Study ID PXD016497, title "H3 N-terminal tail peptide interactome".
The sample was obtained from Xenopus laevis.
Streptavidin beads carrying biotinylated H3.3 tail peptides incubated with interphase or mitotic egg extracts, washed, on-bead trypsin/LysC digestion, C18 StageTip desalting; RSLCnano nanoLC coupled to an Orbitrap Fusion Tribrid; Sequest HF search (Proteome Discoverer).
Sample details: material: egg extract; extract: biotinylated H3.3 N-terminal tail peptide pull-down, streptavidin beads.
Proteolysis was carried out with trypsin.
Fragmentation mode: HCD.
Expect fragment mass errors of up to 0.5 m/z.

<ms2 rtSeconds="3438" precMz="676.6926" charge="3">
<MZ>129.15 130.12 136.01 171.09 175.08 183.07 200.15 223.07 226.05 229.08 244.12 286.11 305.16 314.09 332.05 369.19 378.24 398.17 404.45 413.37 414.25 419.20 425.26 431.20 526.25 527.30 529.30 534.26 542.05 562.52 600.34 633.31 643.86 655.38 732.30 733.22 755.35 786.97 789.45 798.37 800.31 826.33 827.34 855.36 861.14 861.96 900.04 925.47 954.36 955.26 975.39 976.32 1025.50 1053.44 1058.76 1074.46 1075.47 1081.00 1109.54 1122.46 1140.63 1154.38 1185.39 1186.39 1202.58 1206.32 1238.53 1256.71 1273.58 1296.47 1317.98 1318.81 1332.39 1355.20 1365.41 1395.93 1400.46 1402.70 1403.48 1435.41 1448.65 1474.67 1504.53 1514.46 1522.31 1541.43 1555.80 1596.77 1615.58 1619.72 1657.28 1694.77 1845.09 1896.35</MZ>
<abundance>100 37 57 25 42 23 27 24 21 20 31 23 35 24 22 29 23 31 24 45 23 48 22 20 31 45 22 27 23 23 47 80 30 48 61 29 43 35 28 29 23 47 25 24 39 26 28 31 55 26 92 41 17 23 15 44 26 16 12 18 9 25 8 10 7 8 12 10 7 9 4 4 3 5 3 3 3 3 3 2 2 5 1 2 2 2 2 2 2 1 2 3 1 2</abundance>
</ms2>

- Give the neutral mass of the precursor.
  Neutral mass: 2027.056 Da; formula: (m/z − 1.00728) × 3.

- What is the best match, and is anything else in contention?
  RLQQTQAQVNEVVDIMR
Probability correct: 99%
Not ruled out: none found

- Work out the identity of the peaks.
  175.08 = y1; 419.20 = y3; 534.26 = y4; 633.31 = y5; 732.30 = y6; 431.20 = y7²⁺; 975.39 = y8; 1074.46 = y9; 1202.58 = y10; 1273.58 = y11; 136.01 = b2²⁺; 398.17 = b3; 526.25 = b4; 314.09 = b5²⁺; 755.35 = b6; 378.24 = b6²⁺; 826.33 = b7; 954.36 = b8; 1053.44 = b9; 527.30 = b9²⁺; 1296.47 = b11; 129.15 = a1; 798.37 = a7; 733.22 = y6 M+1; 827.34 = b7 M+1; 955.26 = b8 M+1; 976.32 = y8 M+1; 1075.47 = y9 M+1

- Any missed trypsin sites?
  1 altogether: after R1.